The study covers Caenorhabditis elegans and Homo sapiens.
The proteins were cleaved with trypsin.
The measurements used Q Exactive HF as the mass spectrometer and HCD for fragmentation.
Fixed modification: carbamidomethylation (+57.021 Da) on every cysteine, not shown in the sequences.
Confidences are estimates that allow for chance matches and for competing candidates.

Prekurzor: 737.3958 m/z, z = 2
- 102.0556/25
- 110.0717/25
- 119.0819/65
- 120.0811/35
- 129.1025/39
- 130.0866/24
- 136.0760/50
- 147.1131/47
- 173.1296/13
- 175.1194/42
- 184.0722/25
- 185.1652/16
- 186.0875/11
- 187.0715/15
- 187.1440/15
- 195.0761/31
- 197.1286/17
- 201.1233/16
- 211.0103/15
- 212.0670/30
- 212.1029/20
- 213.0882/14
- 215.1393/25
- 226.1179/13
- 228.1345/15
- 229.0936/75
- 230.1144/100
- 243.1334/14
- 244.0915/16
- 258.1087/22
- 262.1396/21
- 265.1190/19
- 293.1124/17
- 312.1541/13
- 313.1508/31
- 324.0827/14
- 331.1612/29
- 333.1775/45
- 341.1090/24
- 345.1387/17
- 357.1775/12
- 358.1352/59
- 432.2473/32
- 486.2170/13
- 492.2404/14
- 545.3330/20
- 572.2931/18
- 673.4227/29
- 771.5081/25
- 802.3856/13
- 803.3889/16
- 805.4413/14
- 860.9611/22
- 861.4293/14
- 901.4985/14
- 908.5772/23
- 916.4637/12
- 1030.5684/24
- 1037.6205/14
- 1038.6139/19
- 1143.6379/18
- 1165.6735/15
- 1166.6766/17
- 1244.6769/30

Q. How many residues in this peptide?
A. 13 residues.

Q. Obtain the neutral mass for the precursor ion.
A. 1472.777 Da, from (m/z − 1.00728) × 2.

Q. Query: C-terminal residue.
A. Lysine [K].

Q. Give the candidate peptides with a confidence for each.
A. TQTLEENLLVADK, probability 99%

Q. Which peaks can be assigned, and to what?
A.
imm(E): 102.06
y1-H2O: 129.10
y1-NH3: 130.09
y1: 147.11
b2-H2O: 212.10
b2-NH3: 213.09
b2: 230.11
y2: 262.14
b3-H2O: 313.15
b3: 331.16
y3: 333.18
ENL internal: 357.18
y4: 432.25
LEEN internal: 486.22
y5: 545.33
y8: 901.50
y10: 1143.64
y11: 1244.68